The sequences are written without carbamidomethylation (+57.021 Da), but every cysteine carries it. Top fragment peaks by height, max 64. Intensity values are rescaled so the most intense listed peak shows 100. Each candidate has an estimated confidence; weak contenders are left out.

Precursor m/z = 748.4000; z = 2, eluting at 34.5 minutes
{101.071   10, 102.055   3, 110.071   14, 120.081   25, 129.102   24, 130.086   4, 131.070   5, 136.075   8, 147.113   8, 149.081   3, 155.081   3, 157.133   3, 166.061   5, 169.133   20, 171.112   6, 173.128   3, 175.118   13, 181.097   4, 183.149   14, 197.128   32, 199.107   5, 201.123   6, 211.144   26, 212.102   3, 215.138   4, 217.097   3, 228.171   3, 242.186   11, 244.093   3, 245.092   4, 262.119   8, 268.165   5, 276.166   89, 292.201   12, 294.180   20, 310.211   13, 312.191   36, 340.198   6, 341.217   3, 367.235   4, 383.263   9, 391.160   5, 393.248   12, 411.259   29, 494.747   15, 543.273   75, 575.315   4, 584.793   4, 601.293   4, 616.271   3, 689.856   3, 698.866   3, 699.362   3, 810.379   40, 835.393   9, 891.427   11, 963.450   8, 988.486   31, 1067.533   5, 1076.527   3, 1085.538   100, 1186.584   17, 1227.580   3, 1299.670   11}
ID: VPLTPPGCVALDTR
Assignment confidence: 99%
Runners-up: n/a
Monoisotopic mass: 1494.7864 Da
Mass error: -0.7 ppm
Matched intensity: 71%
Order not shown by the fragments: G7-V9, A10-D12
Interpreted peaks:
175.12	y1
276.17	y2
575.32	y5
891.43	y8
988.49	y9
494.75	y9(2+)
1085.54	y10
543.27	y10(2+)
1186.58	y11
1299.67	y12
698.87	y13(2+)
197.13	b2
310.21	b3
411.26	b4
1067.53	y10-H2O
584.79	y11-H2O(2+)
689.86	y13-H2O(2+)
292.20	b3-H2O
393.25	b4-H2O
169.13	a2
383.26	a4
155.08	internal PG
171.11	internal VA
181.10	internal TP-H2O
183.15	internal PL-CO
199.11	internal TP
211.14	internal PL
215.14	internal LT
294.18	internal PLT-H2O
312.19	internal PLT
699.36	y13(2+) isotope

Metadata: Sample species: Homo sapiens. The spectra were recorded with HCD fragmentation.